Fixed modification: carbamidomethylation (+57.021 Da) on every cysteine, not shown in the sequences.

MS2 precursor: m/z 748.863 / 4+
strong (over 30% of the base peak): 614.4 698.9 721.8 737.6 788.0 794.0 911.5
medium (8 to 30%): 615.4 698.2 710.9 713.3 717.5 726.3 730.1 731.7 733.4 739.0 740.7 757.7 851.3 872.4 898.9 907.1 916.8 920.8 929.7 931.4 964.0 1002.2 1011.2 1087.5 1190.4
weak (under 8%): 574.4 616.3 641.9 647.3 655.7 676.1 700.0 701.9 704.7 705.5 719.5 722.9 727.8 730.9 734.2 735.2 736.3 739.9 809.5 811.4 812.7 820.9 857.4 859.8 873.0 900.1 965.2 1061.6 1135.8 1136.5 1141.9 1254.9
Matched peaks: none
Peptide call: none found
Measured neutral mass: 2991.423 Da

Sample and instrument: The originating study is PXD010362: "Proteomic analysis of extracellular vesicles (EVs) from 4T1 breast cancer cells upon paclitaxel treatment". Derived from Mus musculus. The instrument used was LTQ Orbitrap Elite. MS2 resolution: low (0.5 m/z tolerance).